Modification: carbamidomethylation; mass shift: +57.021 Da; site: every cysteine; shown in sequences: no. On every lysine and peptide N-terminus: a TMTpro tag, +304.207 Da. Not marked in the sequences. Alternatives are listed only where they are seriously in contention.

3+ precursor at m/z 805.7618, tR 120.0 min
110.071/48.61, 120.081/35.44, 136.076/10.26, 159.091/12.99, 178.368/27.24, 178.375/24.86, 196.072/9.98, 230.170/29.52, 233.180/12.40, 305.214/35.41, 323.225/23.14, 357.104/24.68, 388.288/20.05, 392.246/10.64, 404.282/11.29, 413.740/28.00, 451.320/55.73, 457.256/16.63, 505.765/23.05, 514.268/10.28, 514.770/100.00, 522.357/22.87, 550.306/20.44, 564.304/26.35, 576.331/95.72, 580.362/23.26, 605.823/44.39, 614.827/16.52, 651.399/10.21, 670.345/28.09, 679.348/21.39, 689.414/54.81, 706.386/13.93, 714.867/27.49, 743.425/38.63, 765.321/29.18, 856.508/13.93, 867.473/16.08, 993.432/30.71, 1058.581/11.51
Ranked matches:
1. VGDLHSDVTEAMLYEK - 0.99
Chemical formula: C94[13C]14H173N21[15N]4O34S | Calculated monoisotopic mass: 2414.2649 Da | Intensity explained: 66% | Backbone bonds with an ion: 14 of 15 | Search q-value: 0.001 | Precursor neutral mass: 2414.264 Da | Order taken from the database: G2-D3
Ion assignments:
451.32 → y1
580.36 → y2
743.43 → y3
856.51 → y4
1058.58 → y6
404.28 → b1
576.33 → b3
689.41 → b4
413.74 → b5++
457.26 → b6++
514.77 → b7++
564.30 → b8++
614.83 → b9++
679.35 → b10++
714.87 → b11++
505.77 → b7-H2O++
605.82 → b9-H2O++
670.35 → b10-H2O++
110.07 → H immonium
136.08 → Y immonium
305.21 → tag ion

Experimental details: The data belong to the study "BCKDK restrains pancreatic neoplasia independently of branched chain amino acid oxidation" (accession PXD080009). The material is from Mus musculus. Sample details: material: pancreas tissue; extract: phosphopeptide enrichment (Fe-NTA). Peptides were produced with trypsin as the protease. Mass spectrometer Orbitrap Fusion Lumos, fragmentation HCD.